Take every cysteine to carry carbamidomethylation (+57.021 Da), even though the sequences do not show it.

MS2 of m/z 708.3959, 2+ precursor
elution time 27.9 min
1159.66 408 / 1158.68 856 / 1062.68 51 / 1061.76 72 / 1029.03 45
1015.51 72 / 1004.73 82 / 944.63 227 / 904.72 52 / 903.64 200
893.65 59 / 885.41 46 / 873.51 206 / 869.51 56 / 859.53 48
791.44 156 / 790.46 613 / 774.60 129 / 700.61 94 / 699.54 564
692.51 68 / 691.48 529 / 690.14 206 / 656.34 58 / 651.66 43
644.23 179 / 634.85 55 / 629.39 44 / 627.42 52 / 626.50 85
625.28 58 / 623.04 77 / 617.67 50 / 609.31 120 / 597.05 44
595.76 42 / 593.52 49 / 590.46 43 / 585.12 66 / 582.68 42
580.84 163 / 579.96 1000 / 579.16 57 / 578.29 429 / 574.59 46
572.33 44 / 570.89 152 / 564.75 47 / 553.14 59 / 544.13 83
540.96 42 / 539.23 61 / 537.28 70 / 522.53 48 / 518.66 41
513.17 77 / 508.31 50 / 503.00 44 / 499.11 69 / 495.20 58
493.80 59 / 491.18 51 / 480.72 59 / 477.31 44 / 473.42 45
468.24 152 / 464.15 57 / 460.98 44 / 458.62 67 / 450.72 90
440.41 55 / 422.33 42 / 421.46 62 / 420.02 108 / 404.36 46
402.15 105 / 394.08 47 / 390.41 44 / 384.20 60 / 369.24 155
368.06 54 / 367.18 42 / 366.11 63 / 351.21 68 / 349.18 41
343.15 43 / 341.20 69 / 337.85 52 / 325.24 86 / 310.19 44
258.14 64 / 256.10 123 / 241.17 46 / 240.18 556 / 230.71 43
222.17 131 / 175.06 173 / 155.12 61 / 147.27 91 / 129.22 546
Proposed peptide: EKPGTIVISTSQR
Confidence in the match: 99%
Modifications: none; Bonds covered: 11 of 12; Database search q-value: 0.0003; Residues the ladder does not order: S11-Q12
Annotation:
y1 175.06
b2-H2O 240.18
b2 258.14
a4 384.20
y3 390.41
b8++ 420.02
y4 491.18
b5-H2O 495.20
b5 513.17
y11-H2O++ 570.89
y5 578.29
y5 13C 579.16
y11++ 579.96
b6-NH3 609.31
b6 626.50
y12++ 644.23
y6 691.48
y6 13C 692.51
precursor-H2O++ 699.54
y7 790.46
y7 13C 791.44
y8 903.64
y8 13C 904.72
y9 1004.73
y10 1061.76
y10 13C 1062.68
y11 1158.68
y11 13C 1159.66

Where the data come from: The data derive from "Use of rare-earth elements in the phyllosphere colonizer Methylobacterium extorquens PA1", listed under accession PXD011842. The sample analysed here came from Methylorubrum extorquens PA1. Experimental condition: strain: PA1; material: bacterial cells. Digestion was done with trypsin. Instrument: Orbitrap Fusion; fragmentation: HCD. Low-resolution MS/MS; allow 0.5 m/z on fragment masses.